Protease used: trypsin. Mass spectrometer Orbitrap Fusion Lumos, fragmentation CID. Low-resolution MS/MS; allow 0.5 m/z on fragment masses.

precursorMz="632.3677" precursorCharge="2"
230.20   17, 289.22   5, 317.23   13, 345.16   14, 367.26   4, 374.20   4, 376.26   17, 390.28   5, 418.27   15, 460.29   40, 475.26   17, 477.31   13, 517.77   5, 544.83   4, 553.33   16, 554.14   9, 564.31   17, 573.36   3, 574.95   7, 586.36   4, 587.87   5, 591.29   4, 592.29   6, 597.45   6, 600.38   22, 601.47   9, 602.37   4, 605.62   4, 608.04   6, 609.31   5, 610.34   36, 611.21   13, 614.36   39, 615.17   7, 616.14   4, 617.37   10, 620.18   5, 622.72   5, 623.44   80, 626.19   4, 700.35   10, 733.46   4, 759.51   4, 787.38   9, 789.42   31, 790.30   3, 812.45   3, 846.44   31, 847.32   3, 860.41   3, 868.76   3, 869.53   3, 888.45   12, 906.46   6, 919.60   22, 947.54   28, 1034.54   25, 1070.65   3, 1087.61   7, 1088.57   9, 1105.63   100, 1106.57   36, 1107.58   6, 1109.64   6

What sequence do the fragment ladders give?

The precursor, m/z 632.3677 with charge state 2+, has neutral mass 1262.721 Da.

Start at 19.018 (water plus a proton) and follow the y series from the C-terminus:
y1 376.26: +357.24 = K(+229.16)
y2 477.31: +101.05 = T
y3 564.31: +87.00 = S
y5 789.42: +225.11 = a gap that may be P + Q (this step gives no order)
y6 846.44: +57.02 = G
y7 947.54: +101.10 = T
From the last y ion to the whole peptide (MH+): 316.19 = S with the terminal +229.16

The b ladder begins at 1.007 (a proton) and is read from the N-terminus:
b1 317.23: +316.22 = S with the terminal +229.16
b2 418.27: +101.04 = T
b3 475.26: +56.99 = G
b5 700.35: +225.09 = a gap that may be P + Q (this step gives no order)
b6 787.38: +87.03 = S
b7 888.45: +101.07 = T
MH+ - H2O - last b ion: 357.27 = K(+229.16)

These steps get as far as (+229.16)-STG<225.09>STK(+229.16), leaving the gaps open.

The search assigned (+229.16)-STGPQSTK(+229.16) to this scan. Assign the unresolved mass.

PQ weighs 225.111, for the gap of 225.09.
Its calculated mass is 1262.724 Da, and the precursor gives 1262.721.

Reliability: secure
Peak identities:
a1: 289.22
b1: 317.23
y1: 376.26
a2: 390.28
b2: 418.27
y2-NH3: 460.29
b3: 475.26
y2: 477.31
y3: 564.31
precursor-H2O++: 623.44
b5: 700.35
b6: 787.38
y5: 789.42
y5 M+1: 790.30
y6: 846.44
y6 M+1: 847.32
a7: 860.41
b7: 888.45
y7: 947.54